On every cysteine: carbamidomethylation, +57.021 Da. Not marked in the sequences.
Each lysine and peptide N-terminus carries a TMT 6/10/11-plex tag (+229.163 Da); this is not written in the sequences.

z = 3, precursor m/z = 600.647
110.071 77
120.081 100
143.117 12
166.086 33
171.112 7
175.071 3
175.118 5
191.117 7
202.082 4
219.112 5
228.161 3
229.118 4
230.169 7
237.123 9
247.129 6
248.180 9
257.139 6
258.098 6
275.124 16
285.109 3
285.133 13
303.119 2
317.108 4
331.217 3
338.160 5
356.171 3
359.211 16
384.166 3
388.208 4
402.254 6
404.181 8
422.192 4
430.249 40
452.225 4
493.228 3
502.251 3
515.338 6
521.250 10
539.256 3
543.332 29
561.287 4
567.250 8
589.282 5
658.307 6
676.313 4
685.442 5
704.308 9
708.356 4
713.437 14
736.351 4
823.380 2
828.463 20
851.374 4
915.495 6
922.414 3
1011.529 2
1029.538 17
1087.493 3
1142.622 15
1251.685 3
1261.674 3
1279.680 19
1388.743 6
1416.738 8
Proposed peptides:
#1 EALGIDSNIHHFAF (confident, 99%)
PTMs: only the fixed ones
Calculated mass: 1798.9205 Da
Bonds covered: 12 of 13
Measured neutral mass: 1798.919 Da
Termini: one end was not made by the enzyme
Peak identities:
110.071 → imm. H
120.081 → imm. F
143.117 → int LG-CO
166.086 → y1
171.112 → int LG
202.082 → int SN
219.112 → y2-H2O
229.118 → int ID
230.169 → tag ion
237.123 → y2
247.129 → int HH-CO
257.139 → int HF-CO
275.124 → int HH
285.133 → int HF
317.108 → int DSN
331.217 → a1
356.171 → int HFA
359.211 → b1
388.208 → int IHH
402.254 → a2
422.192 → int HHF
430.249 → b2
452.225 → int SNIH
493.228 → int HHFA
502.251 → int NIHH
515.338 → a3
521.250 → y4
543.332 → b3
658.307 → y5
685.442 → a5
713.437 → b5
828.463 → b6
915.495 → b7
1011.529 → b8-H2O
1029.538 → b8
1087.493 → y9
1142.622 → b9
1251.685 → a10
1261.674 → b10-H2O
1279.680 → b10
1388.743 → a11
1416.738 → b11

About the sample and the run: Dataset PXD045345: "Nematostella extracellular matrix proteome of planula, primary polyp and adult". The sample was prepared from Nematostella vectensis. The sample: material: decellularized mesoglea (extracellular matrix). The digest was prepared with trypsin. Tandem mass spectra were obtained on Q Exactive.